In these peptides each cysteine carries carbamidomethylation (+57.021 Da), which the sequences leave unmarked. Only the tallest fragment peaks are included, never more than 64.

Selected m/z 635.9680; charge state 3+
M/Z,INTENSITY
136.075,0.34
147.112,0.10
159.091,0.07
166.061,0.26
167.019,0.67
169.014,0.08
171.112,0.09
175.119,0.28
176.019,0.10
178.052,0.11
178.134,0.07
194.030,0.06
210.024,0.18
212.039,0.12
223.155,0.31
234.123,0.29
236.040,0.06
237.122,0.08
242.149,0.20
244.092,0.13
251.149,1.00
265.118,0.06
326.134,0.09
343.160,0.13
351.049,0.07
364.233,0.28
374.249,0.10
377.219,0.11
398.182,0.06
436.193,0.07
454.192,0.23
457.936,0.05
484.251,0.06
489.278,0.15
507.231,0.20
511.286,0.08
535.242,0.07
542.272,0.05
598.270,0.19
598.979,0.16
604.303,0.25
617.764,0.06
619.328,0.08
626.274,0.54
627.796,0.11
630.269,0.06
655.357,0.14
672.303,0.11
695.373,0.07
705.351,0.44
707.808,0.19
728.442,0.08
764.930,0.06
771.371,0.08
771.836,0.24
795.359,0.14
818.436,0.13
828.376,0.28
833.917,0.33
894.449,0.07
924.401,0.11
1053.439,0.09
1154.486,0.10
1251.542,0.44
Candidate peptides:
  LHLGAYPTEECKACTR - 0.99
Explained intensity: 51% | Cleavages seen: 12 of 15 | Residues whose order the peaks leave open: G4-A5, C11-K12, C14-T15
Assigned peaks: 175.119 -> y(1)+, 436.193 -> y(3)+, 507.231 -> y(4)+, 795.359 -> y(6)+, 398.182 -> y(6)++, 924.401 -> y(7)+, 1053.439 -> y(8)+, 1154.486 -> y(9)+, 1251.542 -> y(10)+, 626.274 -> y(10)++, 707.808 -> y(11)++, 771.836 -> y(13)++, 828.376 -> y(14)++, 598.270 -> y(15)+++, 251.149 -> b(2)+, 364.233 -> b(3)+, 655.357 -> b(6)+, 454.192 -> y(7)-NH3++, 617.764 -> y(10)-NH3++, 223.155 -> a(2)+, 171.112 -> int. LG, 242.149 -> int. LGA, 136.075 -> Imm-Y

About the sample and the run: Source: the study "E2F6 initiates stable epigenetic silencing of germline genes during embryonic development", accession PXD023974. Sample organism: Mus musculus. The sample: strain: E14TG2a embryonic stem cells; material: nuclear extract; genotype: control (no tagged E2F6); treatment: anti-HA immunoprecipitation. What were the spectra measured on? Q Exactive Plus.